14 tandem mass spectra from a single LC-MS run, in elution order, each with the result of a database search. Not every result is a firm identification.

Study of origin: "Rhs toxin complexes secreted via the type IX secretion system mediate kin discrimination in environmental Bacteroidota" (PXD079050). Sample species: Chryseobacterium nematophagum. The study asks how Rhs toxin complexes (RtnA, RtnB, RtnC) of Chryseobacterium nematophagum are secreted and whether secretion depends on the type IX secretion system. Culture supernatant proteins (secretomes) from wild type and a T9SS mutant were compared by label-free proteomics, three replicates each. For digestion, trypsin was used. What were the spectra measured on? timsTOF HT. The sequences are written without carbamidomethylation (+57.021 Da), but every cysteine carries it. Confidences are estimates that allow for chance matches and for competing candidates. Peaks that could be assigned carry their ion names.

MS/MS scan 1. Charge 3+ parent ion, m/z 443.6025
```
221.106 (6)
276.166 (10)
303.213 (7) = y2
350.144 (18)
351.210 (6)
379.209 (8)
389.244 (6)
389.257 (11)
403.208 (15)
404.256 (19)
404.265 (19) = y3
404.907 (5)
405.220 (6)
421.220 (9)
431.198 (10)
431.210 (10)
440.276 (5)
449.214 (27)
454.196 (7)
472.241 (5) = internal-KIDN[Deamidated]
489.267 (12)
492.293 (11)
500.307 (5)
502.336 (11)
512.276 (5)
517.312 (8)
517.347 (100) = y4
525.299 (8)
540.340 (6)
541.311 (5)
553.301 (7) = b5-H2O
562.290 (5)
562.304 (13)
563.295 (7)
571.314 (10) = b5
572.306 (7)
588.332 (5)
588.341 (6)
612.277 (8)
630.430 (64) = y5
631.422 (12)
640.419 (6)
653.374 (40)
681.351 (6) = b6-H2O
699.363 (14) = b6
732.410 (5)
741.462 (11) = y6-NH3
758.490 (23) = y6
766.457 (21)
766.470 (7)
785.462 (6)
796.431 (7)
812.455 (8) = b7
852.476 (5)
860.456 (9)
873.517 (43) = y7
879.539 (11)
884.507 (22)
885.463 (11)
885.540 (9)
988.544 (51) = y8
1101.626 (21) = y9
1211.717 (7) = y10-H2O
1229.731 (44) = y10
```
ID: VKIDN[Deamidated]QIITRK, probability 0.98
Measured neutral mass: 1327.786 Da

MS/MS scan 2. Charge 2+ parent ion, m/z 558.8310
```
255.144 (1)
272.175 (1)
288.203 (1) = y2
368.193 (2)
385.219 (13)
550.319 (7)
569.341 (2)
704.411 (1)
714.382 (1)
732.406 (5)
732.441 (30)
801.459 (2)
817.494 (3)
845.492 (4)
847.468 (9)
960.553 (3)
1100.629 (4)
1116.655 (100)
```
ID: AIRSLETGIR at M+1, probability 0.55
Measured neutral mass: 1115.647 Da (M+1 peak)

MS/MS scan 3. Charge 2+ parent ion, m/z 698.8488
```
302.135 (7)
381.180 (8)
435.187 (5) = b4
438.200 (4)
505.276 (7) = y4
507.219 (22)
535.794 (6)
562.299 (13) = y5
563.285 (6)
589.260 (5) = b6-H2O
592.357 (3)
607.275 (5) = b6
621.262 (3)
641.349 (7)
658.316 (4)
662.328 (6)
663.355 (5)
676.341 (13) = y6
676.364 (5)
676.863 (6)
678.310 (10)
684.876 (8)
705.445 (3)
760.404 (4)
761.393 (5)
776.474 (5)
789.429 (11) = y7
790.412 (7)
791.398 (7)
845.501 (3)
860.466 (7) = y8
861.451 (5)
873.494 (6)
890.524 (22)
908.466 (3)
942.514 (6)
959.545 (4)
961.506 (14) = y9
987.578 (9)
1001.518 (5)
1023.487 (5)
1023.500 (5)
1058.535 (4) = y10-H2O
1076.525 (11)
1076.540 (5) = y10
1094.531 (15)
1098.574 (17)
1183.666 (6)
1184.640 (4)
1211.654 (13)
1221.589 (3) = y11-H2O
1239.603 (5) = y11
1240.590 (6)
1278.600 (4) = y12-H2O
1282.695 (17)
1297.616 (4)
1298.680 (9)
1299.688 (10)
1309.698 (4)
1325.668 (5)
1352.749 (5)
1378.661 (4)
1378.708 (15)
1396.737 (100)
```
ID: VGYN[Deamidated]TAINGPFNK at M+1, probability 0.85
Measured neutral mass: 1395.683 Da (M+1 peak)

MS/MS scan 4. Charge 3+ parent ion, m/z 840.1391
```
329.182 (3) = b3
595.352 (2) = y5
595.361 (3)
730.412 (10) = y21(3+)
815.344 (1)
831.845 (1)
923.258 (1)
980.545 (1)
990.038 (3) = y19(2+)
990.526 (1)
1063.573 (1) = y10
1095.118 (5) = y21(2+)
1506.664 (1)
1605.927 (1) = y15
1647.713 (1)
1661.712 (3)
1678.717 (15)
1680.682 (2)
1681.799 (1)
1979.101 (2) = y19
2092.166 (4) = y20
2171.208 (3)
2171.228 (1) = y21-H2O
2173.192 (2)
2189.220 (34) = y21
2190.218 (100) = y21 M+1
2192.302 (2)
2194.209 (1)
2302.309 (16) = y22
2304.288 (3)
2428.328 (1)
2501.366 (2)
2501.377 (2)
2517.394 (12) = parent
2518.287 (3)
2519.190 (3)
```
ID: TNIPINSATTLTVKPGLSNPHTIK at M+1, probability 0.85
Protein: Uncharacterized protein (D1632_17050, A0A3M7L5L1)
Species: Chryseobacterium nematophagum
Measured neutral mass: 2517.395 Da (M+1 peak)

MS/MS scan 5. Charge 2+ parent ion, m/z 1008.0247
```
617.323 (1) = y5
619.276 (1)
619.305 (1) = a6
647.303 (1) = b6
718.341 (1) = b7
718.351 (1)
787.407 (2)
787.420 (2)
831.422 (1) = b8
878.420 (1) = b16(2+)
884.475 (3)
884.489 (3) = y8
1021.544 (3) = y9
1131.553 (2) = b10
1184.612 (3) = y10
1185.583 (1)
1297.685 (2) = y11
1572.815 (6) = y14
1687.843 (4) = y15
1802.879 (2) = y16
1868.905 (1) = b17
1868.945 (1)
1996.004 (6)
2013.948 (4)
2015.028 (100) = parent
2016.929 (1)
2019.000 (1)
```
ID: VIDN[Deamidated]GFAIYHGPINQ[Deamidated]NLK, probability 0.40 / VIDN[Deamidated]GFAIYHGPINQN[Deamidated]LK, probability 0.35 / VIDN[Deamidated]GFAIYHGPIN[Deamidated]QNLK, probability 0.25
Protein: 1-phosphatidylinositol phosphodiesterase (D1632_04085, A0A3M7LGE2)
Species: Chryseobacterium nematophagum
Measured neutral mass: 2014.035 Da

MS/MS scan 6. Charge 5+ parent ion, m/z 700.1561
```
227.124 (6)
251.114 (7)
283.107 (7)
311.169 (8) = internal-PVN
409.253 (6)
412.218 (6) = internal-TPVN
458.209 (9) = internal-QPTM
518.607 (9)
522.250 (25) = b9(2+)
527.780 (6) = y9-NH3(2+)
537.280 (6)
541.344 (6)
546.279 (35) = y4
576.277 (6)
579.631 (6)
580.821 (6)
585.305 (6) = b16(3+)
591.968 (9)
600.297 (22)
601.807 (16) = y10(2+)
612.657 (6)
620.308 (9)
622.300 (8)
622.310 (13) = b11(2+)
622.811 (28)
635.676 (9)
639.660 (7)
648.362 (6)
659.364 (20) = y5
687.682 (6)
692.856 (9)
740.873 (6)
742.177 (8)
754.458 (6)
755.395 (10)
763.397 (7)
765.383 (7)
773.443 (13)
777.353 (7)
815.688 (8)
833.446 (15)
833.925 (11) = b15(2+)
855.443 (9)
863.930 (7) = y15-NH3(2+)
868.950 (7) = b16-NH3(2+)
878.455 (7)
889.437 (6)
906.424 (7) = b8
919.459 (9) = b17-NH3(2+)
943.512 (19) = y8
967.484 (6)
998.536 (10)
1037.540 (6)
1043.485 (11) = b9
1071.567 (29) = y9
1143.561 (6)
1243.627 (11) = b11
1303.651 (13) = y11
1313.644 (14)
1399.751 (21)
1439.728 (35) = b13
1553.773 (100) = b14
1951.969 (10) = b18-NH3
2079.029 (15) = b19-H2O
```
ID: TGTN[Deamidated]DRFIHVTPVNLSTNQPTMQGNIIHAYR, probability 0.80
Measured neutral mass: 3495.744 Da

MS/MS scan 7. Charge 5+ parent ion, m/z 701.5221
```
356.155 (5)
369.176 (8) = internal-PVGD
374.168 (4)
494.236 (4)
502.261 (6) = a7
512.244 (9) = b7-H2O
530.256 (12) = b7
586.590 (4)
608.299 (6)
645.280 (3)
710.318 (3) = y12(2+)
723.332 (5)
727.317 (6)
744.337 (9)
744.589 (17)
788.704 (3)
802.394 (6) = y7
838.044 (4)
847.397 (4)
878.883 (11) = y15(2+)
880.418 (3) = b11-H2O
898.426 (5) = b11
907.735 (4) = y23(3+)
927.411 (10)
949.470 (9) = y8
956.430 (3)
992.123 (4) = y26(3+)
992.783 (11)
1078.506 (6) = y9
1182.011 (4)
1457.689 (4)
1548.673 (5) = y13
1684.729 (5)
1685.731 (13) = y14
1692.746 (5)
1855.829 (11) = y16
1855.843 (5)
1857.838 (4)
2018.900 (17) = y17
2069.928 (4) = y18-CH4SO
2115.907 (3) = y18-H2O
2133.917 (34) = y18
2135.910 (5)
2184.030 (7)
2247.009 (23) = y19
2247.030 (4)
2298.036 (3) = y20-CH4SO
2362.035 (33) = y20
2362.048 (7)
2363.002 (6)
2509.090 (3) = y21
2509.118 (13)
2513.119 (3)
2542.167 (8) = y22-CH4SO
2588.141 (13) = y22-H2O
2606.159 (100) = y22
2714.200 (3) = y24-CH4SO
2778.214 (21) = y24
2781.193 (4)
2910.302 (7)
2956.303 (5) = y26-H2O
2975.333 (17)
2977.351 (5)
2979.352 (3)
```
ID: GVTGSGAPVGDPFDIDYVAHEM[Oxidation]GHQ[Deamidated]FGANHTFR, probability 0.98
Protein: T9SS C-terminal target domain-containing protein (D1632_16740, A0A3M7L8S5)
Species: Chryseobacterium nematophagum
Measured neutral mass: 3502.574 Da

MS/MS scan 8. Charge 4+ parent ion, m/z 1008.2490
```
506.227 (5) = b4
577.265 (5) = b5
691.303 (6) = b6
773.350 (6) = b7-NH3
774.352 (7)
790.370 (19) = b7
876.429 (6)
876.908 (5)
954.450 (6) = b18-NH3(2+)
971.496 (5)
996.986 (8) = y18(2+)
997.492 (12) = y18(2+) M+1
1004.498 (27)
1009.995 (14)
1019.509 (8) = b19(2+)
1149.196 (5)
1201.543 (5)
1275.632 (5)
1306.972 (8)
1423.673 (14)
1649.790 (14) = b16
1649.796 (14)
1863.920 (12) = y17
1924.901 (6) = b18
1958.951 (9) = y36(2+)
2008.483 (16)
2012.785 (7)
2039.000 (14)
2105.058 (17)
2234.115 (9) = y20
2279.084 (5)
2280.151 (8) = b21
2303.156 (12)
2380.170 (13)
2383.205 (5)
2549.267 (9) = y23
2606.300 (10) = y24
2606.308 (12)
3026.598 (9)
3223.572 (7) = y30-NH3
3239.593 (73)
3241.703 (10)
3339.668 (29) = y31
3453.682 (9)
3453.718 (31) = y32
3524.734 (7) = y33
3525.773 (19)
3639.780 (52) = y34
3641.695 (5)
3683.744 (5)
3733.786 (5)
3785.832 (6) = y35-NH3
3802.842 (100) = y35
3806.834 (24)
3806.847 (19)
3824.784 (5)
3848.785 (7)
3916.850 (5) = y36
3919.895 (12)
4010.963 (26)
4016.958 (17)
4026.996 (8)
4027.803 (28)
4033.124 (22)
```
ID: INYDANVPTDHLAGPAFQIQ[Deamidated]ITPPSTNKEGNAWTYGK, probability 0.70 / INYDANVPTDHLAGPAFQIQITPPSTNKEGN[Deamidated]AWTYGK, probability 0.05 / INYDANVPTDHLAGPAFQIQITPPSTN[Deamidated]KEGNAWTYGK, probability 0.05
Measured neutral mass: 4028.967 Da

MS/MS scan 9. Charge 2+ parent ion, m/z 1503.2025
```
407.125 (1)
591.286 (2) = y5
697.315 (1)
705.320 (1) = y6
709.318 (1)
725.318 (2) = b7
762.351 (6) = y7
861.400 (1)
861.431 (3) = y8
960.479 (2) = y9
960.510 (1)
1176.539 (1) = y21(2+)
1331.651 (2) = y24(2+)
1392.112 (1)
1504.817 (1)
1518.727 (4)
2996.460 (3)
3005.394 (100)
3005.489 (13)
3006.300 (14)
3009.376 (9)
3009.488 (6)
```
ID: DNNPNVAQQ[Deamidated]ETQYAEQTIVVGNDGPFR, probability 0.20 / DNNPNVAQQETQ[Deamidated]YAEQTIVVGNDGPFR, probability 0.20 / DNNPNVAQ[Deamidated]QETQYAEQTIVVGNDGPFR, probability 0.20 / DNNPNVAQQETQYAEQ[Deamidated]TIVVGNDGPFR, probability 0.20
Measured neutral mass: 3004.390 Da

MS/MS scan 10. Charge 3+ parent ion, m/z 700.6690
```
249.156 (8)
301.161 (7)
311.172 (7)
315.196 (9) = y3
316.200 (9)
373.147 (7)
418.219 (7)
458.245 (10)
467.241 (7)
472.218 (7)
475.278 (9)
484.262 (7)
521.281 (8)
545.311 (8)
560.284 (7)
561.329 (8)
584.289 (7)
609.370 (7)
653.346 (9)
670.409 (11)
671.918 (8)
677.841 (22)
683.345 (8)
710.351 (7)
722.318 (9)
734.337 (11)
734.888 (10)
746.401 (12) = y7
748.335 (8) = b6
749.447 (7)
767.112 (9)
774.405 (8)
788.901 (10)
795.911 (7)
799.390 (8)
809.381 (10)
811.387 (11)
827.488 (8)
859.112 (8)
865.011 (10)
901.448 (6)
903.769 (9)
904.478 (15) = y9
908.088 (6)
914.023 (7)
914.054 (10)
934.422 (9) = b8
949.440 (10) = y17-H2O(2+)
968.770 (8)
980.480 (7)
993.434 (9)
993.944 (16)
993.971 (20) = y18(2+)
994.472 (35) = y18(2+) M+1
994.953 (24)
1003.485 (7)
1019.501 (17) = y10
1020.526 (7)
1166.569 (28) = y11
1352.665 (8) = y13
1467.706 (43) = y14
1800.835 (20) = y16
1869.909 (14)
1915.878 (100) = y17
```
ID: IAN[Deamidated]WFDSVFDSASESKAPK, probability 0.90
Protein: RHS repeat-associated core domain-containing protein (D1632_15395, A0A3M7L9P9)
Species: Chryseobacterium nematophagum
Measured neutral mass: 2098.985 Da

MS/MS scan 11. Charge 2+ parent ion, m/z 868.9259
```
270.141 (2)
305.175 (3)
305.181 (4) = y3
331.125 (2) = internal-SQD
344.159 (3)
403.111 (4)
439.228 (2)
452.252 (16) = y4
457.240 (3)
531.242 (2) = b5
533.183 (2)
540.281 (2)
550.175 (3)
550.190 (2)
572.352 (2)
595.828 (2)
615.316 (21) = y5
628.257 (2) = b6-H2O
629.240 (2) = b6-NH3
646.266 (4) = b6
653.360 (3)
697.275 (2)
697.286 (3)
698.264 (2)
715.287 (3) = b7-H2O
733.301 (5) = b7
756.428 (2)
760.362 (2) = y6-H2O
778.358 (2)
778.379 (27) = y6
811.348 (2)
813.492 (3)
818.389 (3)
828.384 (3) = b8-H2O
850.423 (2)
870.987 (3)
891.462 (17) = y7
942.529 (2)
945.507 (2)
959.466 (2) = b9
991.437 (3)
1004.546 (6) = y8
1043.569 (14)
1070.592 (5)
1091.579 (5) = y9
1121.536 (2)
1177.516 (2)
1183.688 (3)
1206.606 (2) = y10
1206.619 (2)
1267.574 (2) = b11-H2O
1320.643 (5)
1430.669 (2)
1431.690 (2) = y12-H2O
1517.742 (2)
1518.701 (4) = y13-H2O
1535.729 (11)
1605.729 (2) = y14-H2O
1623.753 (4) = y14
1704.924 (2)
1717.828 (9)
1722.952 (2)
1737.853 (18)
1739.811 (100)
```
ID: LSSQDN[Deamidated]SILYYFTGK, probability 0.85 / LSSQ[Deamidated]DNSILYYFTGK, probability 0.10
Protein: Uncharacterized protein (D1632_15940, A0A3M7LA08)
Species: Chryseobacterium nematophagum
Measured neutral mass: 1735.837 Da

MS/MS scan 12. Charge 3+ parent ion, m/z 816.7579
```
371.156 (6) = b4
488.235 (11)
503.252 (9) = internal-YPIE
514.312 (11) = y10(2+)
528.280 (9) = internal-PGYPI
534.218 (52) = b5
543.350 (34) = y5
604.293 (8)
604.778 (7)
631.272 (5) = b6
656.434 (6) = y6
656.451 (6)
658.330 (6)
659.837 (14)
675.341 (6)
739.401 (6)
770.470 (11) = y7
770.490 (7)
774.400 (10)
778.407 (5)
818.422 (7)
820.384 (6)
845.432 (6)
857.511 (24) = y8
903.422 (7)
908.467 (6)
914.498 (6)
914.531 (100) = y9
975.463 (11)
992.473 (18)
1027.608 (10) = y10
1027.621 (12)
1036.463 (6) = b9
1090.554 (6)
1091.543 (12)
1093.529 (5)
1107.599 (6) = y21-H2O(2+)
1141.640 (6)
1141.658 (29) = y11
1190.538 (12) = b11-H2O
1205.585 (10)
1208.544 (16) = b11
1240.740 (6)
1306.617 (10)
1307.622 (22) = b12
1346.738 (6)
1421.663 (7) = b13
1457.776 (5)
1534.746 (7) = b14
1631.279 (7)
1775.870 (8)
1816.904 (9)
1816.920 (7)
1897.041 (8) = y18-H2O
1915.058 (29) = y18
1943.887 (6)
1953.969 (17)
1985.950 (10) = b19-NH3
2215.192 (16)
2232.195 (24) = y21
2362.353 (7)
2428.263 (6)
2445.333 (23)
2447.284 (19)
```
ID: TN[Deamidated]PGYPIEYTAVNIGSNLPVTVK, probability 0.95
Measured neutral mass: 2447.252 Da

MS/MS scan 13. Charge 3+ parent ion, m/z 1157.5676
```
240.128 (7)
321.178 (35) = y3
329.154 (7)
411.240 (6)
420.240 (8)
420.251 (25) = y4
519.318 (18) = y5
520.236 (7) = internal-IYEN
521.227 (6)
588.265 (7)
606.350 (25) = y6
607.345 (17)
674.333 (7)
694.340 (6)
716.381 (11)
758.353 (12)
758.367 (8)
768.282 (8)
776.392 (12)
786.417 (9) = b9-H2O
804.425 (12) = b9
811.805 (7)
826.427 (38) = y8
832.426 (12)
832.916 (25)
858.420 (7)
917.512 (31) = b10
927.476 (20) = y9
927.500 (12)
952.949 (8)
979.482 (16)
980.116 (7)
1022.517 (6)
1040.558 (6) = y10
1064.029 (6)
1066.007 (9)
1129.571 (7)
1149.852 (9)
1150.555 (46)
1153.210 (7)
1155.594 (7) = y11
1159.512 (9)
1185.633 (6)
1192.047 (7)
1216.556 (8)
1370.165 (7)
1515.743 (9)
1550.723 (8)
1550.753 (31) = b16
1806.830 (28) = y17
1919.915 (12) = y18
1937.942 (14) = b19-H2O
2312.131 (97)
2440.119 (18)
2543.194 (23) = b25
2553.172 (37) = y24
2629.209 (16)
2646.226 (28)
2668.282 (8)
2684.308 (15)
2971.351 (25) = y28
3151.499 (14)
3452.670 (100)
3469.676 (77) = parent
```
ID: AGVTVASFALNGGQNYIYENGSTDLTGYSVVSSK at M+1, probability 0.50 / AGVTVASFALNGGQNYIYEN[Deamidated]GSTDLTGYSVVSSK, probability 0.30
Measured neutral mass: 3469.681 Da (M+1 peak)

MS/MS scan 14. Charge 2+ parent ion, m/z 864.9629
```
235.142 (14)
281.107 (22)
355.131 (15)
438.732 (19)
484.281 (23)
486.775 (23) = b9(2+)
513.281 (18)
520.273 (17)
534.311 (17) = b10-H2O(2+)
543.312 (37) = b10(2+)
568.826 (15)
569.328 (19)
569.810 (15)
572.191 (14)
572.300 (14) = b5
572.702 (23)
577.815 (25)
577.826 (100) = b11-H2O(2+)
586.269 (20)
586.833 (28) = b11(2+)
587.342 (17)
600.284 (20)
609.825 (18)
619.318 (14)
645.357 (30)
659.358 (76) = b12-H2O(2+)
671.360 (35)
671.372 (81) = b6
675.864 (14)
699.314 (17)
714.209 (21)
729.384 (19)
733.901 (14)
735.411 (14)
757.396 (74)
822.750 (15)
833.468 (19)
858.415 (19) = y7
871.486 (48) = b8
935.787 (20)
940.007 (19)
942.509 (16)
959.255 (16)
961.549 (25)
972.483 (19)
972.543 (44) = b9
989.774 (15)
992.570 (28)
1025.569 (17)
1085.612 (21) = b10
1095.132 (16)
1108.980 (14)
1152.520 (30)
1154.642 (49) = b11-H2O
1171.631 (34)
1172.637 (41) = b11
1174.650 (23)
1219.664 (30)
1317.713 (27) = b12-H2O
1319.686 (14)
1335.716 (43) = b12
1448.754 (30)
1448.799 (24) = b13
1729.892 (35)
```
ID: KSEQVVSLTLSYIFN[Deamidated], probability 0.85 / KSEQVVSLTLSYIFN at M+1, probability 0.05
Measured neutral mass: 1727.911 Da